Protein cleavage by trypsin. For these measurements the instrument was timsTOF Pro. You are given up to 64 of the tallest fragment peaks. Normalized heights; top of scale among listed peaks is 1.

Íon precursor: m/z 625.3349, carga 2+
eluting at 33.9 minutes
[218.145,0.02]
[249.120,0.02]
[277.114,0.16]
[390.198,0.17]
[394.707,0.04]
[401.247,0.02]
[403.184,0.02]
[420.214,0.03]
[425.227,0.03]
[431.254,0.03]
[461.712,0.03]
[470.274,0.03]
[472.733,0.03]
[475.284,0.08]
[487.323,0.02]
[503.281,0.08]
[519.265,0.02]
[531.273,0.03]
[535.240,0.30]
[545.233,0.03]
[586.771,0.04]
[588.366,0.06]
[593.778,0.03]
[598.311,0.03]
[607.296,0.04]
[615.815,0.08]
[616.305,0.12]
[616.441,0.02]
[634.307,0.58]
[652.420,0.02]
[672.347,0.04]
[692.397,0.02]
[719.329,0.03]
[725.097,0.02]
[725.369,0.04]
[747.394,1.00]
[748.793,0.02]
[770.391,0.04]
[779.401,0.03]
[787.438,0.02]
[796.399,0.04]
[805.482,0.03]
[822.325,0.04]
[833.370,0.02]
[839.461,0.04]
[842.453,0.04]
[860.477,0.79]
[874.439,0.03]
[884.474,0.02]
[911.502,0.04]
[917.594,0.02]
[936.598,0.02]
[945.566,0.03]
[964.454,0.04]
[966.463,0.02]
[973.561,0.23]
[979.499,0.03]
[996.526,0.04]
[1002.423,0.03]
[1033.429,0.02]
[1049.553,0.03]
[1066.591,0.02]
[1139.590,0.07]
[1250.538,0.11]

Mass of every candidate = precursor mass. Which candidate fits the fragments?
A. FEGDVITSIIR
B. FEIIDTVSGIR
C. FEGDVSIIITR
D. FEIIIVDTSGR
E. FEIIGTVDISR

D
The number of matched b and y ions is 2 for A, 6 for B, 2 for C, 9 for D and 6 for E.

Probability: 99%
Peak annotations:
420.214  y4+
535.240  y5+
634.307  y6+
747.394  y7+
860.477  y8+
973.561  y9+
277.114  b2+
390.198  b3+
503.281  b4+
403.184  y4-NH3+
616.305  y6-H2O+
842.453  y8-H2O+
249.120  a2+
475.284  a4+